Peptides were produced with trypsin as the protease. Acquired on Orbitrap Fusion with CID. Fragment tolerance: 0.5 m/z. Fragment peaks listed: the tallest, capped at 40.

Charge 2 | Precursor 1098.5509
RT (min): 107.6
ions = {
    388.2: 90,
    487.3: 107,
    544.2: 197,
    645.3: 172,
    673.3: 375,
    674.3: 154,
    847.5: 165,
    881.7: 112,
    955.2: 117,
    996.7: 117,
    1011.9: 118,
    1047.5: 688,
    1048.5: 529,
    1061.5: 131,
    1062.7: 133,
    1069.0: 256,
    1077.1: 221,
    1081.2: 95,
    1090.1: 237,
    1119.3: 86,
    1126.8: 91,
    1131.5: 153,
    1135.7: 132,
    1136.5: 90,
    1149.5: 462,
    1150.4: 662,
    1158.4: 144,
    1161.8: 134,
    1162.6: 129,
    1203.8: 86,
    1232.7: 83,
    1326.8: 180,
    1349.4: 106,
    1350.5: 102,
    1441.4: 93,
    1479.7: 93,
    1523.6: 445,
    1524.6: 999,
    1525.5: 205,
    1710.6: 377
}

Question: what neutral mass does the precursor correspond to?
Multiplying (m/z − 1.00728) by 2 gives a neutral mass of 2195.087 Da.

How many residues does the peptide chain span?
The peptide has 17 residues.

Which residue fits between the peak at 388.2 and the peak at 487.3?
The spacing comes out at 99.1. That corresponds to valine (V), residue mass 99.1.

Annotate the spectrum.
- y8, 1047.5
- y8 M+1, 1048.5
- b9, 1149.5
- y12, 1523.6
- b5, 673.3
- b4, 544.2
- a5, 645.3
- y6, 847.5
- b5 M+1, 674.3
- b9-H2O, 1131.5
- b15++ or y16++, 955.2
- b3, 487.3
- b2, 388.2

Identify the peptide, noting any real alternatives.
[TMT6plex]-GTVGEPTYDAEFQHFLR
How sure: 99%